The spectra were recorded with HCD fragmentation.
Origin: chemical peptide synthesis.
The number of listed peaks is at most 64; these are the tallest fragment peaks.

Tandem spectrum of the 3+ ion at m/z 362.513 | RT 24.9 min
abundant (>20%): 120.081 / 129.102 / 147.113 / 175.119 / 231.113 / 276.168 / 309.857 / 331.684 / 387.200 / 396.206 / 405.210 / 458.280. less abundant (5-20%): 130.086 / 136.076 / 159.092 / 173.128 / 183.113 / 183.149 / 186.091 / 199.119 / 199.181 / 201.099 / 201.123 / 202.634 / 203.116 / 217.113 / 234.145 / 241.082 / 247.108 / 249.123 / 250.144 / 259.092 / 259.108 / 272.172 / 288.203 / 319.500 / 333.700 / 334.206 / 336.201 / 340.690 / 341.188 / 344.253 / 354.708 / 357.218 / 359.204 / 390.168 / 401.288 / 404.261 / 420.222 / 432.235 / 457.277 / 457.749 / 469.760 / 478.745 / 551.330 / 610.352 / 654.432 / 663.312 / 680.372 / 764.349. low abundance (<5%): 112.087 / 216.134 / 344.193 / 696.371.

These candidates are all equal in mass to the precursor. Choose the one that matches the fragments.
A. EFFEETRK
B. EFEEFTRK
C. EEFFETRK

(B)
b and y ions matched in the spectrum: 5 for A, 9 for B and 7 for C.

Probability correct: 99%
Matched peaks:
y(6)-H2O²⁺ 396.21
immonium F 120.08
y(1)-H2O 129.10
y(5)-H2O²⁺ 331.68
y(4)²⁺ 276.17
y(1) 147.11
y(6)²⁺ 405.21
y(4) 551.33
y(3) 404.26
a(2) 249.12
y(1)-NH3 130.09
y(5)²⁺ 340.69
b(2)-H2O 259.11
y(7)²⁺ 478.75
int(EE) 259.09
int(EE-H2O) 241.08
y(5) 680.37
y(3)²⁺ 202.63
y(7)³⁺ 319.50
immonium R-NH3 112.09